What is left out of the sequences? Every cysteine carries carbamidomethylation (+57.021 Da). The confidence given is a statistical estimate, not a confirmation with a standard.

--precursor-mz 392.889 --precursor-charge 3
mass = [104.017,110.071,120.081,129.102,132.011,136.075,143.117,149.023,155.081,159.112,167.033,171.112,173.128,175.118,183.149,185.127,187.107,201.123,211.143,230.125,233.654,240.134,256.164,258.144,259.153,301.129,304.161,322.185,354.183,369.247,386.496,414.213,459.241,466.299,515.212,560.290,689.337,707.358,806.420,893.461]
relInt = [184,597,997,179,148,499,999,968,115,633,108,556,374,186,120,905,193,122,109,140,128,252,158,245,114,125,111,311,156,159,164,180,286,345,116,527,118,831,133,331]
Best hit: LGLSVFTHHR[+10.0083] (very high)
PTMs: a heavy SILAC label on R10; Calculated mass: 1175.6439 Da; Cleavages seen: 8 of 9; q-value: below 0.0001; Source protein: Multiple myeloma tumor-associated protein 2 (MMTAG2, Q9BU76); Position in protein: 143-152; Measured neutral mass: 1175.645 Da; Order not shown by the fragments: L1-G2
Fragment assignments: 143.117 is a2+ | 120.081 is imm(F) | 185.127 is y1+ | 707.358 is y5+ | 159.112 is internal-SV-CO | 110.071 is imm(H) | 171.112 is b2+ | 560.290 is y4+ | 173.128 is internal-LS-CO | 893.461 is y7+ | 322.185 is y2+ | 459.241 is y3+ | 240.134 is internal-GLS-H2O | 258.144 is internal-GLS | 187.107 is internal-SV | 354.183 is y5++ | 230.125 is y3++ | 806.420 is y6+ | 201.123 is internal-LS

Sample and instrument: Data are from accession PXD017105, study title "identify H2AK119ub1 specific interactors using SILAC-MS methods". The biological source of the sample is Homo sapiens. Sample details: strain: HEK293T; material: nuclear extract pull-down; extract: mononucleosome pull-down, in-gel digest; bait: H2AK119ub1 mononucleosome and unmodified H2A mononucleosome mixed. Digestion of the proteins employed trypsin. The measurements used Q Exactive as the mass spectrometer and HCD for fragmentation.